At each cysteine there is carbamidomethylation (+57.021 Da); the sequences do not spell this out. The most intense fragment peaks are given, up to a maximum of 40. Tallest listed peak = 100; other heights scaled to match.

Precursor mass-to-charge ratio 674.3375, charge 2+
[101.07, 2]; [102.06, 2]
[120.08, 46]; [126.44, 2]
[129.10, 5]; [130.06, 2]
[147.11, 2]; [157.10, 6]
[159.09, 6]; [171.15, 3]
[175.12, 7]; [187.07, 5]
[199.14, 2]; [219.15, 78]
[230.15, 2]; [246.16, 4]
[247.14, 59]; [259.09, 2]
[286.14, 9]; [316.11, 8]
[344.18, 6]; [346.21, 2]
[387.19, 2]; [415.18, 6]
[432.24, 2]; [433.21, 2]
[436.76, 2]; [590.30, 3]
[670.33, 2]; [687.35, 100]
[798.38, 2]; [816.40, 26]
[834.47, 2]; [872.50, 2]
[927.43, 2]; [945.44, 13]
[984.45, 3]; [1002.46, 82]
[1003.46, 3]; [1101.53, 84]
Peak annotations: [(175.12, "y1"), (246.16, "y2"), (432.24, "y3"), (590.30, "y5"), (687.35, "y6"), (344.18, "y6++"), (816.40, "y7"), (945.44, "y8"), (1002.46, "y9"), (1101.53, "y10"), (247.14, "b2"), (346.21, "b3"), (670.33, "y6-NH3"), (927.43, "y8-H2O"), (984.45, "y9-H2O"), (219.15, "a2"), (129.10, "internal VG-CO"), (157.10, "internal VG"), (171.15, "internal VV-CO"), (187.07, "internal GE"), (199.14, "internal VV"), (259.09, "internal EE"), (286.14, "internal VGE"), (316.11, "internal GEE"), (415.18, "internal VGEE"), (102.06, "immonium E"), (120.08, "immonium F"), (159.09, "immonium W")]
Peptide call: FVVGEEPGTWAR - high, 99%
Theoretical neutral mass: 1346.6619 Da
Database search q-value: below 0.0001
Protein match: Serine-threonine kinase receptor-associated protein (SMACR_01566, A0A8S8ZWS6)
Measured neutral mass: 1346.660 Da
Residues the ladder does not order: F1-V2, G8-T9

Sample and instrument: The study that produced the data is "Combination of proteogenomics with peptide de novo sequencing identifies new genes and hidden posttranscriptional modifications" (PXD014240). Species of origin: Sordaria macrospora. Recorded for this sample: strain: R19027 (wild type); genotype: wild type; genome: PRJNA391581; material: mycelium; time: 7 days; medium: BMM liquid medium; method: trypsin digestion, pH 8. Digestion was done with trypsin.